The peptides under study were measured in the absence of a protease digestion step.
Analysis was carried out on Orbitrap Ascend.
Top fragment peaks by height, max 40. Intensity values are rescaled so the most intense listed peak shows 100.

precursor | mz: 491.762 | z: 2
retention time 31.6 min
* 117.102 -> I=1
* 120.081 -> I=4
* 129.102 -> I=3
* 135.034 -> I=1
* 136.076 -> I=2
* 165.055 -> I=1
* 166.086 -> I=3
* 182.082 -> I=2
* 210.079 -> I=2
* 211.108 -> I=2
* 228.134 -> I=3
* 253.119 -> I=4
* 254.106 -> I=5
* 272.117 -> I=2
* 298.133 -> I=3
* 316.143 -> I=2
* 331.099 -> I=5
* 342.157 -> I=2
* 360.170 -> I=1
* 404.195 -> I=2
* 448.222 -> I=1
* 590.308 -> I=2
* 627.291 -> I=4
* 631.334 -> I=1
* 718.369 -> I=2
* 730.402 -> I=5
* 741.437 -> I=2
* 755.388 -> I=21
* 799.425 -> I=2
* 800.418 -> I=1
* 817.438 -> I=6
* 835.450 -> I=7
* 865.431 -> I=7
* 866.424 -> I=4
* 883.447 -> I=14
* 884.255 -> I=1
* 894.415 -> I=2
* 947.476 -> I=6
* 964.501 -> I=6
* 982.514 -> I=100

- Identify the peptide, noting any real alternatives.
  VQKRSMSF [0.99]

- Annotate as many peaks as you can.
  982.514 = prec, 755.388 = y6, 883.447 = y7, 865.431 = y7-H2O, 817.438 = b7, 730.402 = b6, 866.424 = y7-NH3, 120.081 = imm(F), 253.119 = y2, 627.291 = y5, 166.086 = y1, 228.134 = b2, 799.425 = b7-H2O, 211.108 = b2-NH3

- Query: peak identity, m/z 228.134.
  At m/z 228.134 the ion is b2, which denotes the first 2 residues (VQ), charge 1+.

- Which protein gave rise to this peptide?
  Desmoplakin (DSP, P15924), residues 2203 to 2210.